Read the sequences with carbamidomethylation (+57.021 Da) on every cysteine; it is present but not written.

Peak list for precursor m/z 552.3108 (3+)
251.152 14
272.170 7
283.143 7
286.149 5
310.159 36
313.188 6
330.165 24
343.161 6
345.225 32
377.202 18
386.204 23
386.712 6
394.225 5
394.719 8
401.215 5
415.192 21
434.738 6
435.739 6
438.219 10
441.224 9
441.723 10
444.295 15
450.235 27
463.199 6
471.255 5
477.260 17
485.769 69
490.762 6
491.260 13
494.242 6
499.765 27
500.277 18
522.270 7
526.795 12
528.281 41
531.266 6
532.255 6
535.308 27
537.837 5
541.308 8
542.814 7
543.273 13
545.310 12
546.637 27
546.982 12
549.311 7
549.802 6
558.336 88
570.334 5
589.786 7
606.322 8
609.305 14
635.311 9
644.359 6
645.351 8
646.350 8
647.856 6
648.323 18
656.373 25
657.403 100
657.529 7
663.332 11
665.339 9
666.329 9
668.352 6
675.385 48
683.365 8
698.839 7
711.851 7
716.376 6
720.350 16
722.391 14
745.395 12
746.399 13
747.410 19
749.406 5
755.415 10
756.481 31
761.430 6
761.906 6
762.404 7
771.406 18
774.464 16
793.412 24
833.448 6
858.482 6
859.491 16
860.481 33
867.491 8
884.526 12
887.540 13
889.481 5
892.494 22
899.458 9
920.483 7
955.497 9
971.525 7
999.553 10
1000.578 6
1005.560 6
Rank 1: REEIKDQVVNVIGR
Match confidence: 99%
Chemical formula: C70H123N23O23
Mass error: -3.4 ppm
Bond coverage: 10 of 13
Neutral mass: 1653.911 Da
Residues whose order the peaks leave open: R1-E2, I12-R14
What each peak is: 286.15: b2, 313.19: internal VVN, 343.16: internal DQV, 345.23: y3, 377.20: b6-H2O²⁺, 386.20: b6²⁺, 415.19: b3, 441.22: b7-H2O²⁺, 441.72: b7-NH3²⁺, 444.30: y4, 450.24: b7²⁺, 471.26: internal KDQV, 490.76: b8-H2O²⁺, 491.26: b8-NH3²⁺, 499.77: b8²⁺, 500.28: y9²⁺, 528.28: b4, 541.31: y5-NH3, 546.64: precursor-NH3³⁺, 549.31: b9²⁺, 558.34: y5, 606.32: b10²⁺, 656.37: b5, 657.40: y6, 756.48: y7, 771.41: b6, 867.49: y8-NH3, 884.53: y8, 899.46: b7, 999.55: y9

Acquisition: This one is from Myxococcus xanthus. Sample details: material: cells; treatment: biotin 100 µM and cephalexin 35 µg/ml; time: 4 h; medium: 1% CTT liquid medium; extract: streptavidin enrichment of biotinylated proteins, on-bead tryptic digest. The protein sample was treated with trypsin for digestion. Fragmentation: HCD; instrument: Orbitrap Exploris 480.